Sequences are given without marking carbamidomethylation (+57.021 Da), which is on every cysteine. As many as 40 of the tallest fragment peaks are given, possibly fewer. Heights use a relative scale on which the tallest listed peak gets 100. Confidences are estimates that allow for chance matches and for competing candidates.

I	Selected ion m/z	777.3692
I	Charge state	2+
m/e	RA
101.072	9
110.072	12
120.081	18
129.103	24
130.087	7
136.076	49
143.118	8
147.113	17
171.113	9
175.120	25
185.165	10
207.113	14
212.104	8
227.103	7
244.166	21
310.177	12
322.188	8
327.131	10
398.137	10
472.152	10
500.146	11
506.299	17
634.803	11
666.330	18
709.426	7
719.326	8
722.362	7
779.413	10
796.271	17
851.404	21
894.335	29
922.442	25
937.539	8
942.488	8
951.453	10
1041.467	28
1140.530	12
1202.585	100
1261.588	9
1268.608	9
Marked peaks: y1 147.113, y2 310.177, y4 506.299, y5 666.330, y6 779.413, y7 942.488, y10 1268.608, y10 2+ 634.803, b2 171.113, y1-H2O 129.103, y1-NH3 130.087, y12-NH3 2+ 719.326, a2 143.118, DPN internal 327.131, imm Y 136.076
ID: VADPNDYICPVYK
Confidence in the match: 0.99
Modified residues: only the fixed ones
Elemental formula: C70H104N16O22S
Monoisotopic mass: 1552.7232 Da
Precursor error: +0.4 ppm
Bonds covered: 8 of 12
Protein's organism: Trypanosoma brucei
Residues the ladder does not order: V1-A2, P4-D6, P10-V11

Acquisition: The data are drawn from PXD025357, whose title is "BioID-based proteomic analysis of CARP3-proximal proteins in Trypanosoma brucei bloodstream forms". Sample from Trypanosoma brucei. The sample: material: cells; time: bloodstream form. The proteins had been digested by trypsin. The peptides were measured on Q Exactive. Fragment peaks have been charge-reduced to 1+ wherever their charge could be determined.